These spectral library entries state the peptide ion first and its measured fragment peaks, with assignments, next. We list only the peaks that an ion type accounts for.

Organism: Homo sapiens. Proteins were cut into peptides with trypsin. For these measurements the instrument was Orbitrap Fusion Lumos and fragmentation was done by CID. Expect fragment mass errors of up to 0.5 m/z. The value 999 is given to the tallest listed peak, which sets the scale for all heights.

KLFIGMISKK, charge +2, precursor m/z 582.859
242.26	87	b2
362.34	83	y3
371.27	92	b3-H2O
389.33	96	b3
474.40	68	a4
475.47	86	y4
484.39	59	b4-H2O
502.42	215	b4
503.48	65	b4 iso1
519.12	686	y9²⁺
559.51	51	b5
606.48	58	y5
645.51	64	y6-H2O
663.46	598	y6
664.45	169	y6 iso1
690.45	80	b6
776.56	396	y7
777.54	191	y7 iso1
803.55	217	b7
804.59	103	b7 iso1
890.59	187	b8
891.57	88	b8 iso1
905.59	87	y8-H2O
923.62	999	y8
924.59	542	y8 iso1
1018.70	563	b9
1036.72	691	y9
1037.68	413	y9 iso1
Conf.: 99%